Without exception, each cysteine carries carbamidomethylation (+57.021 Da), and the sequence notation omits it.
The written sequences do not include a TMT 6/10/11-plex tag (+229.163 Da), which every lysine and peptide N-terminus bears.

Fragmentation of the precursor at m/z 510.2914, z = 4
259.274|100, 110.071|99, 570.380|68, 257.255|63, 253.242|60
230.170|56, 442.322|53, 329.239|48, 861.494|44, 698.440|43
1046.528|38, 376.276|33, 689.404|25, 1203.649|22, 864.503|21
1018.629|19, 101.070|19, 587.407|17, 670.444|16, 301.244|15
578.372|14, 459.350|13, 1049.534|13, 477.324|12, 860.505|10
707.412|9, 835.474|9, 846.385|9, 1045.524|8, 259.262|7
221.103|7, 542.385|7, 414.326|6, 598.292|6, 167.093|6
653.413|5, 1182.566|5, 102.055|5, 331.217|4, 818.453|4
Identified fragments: y(1) +K (376.28), y(2) +T (477.32), y(3) +T (578.37), y(4) +E (707.41), y(5) +Q (835.47), y(8) +PDR (1203.65), b(1) +V (329.24), b(2) +I (442.32), b(3) +Q (570.38), b(4) +Q (698.44), y(4)-H2O (689.40), y(5)-NH3 (818.45), a(1) (301.24), a(2) (414.33), a(3) (542.39), a(4) (670.44), imm Q (101.07), imm E (102.06), imm H (110.07), tag ion (230.17)
Match: VIQQHPDRQETTK - 99%
PTMs: only the fixed ones
Chemical formula: C82[13C]8H150N24[15N]2O27
Calculated mass: 2037.1373 Da
Share of listed intensity explained: 55%
Order not shown by the fragments: P6-R8

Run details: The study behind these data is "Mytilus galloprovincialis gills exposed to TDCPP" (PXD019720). Species: Mytilus galloprovincialis. Sample conditions: run type: fraction series; material: gills; mixed conditions: control, solvent control (acetone) and TDCPP 10 µg/L at 7 and 28 days; extract: high pH reversed-phase peptide fraction; fraction: fraction 4. Digestion was done with trypsin. Instrument | LTQ Orbitrap Elite.